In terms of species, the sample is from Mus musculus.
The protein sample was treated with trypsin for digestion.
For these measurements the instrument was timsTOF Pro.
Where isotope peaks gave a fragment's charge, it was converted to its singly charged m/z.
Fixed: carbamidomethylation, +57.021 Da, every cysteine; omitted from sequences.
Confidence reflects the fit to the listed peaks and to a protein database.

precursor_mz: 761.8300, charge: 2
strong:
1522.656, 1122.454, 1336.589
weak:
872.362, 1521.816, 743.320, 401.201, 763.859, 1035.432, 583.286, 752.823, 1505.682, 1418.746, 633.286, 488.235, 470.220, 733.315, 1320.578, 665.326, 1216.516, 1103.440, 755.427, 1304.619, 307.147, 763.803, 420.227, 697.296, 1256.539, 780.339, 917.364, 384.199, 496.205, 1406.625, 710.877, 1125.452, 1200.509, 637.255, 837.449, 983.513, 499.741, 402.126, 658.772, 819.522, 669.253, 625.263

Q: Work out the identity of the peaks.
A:
  307.147 y2 +CK
  420.227 y3 +I
  583.286 y4 +Y
  743.320 y5 +C
  872.362 y6 +E
  1035.432 y7 +Y
  1122.454 y8 +S
  1336.589 y9 +K[+86.0368]
  733.315 y10++ +E
  401.201 b3 +GEK[+86.0368]
  488.235 b4 +S
  780.339 b6 +YE
  1103.440 b8 +CY
  1216.516 b9 +I
  470.220 b4-H2O
  633.286 b5-H2O
  752.823 parent-H2O++
  1522.656 parent

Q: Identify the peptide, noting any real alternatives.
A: GEK[+86.0368]SYECYICK, probable, 90%

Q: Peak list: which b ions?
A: b3, b4, b6, b8 and b9.

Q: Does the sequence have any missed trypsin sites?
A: Zero missed sites.

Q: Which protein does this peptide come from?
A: Zinc finger and BTB domain-containing protein 20 (Zbtb20, Q8K0L9), residues 658 to 668.

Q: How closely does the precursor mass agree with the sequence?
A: From the calculated m/z, 761.8313, an error of -1.7 ppm follows.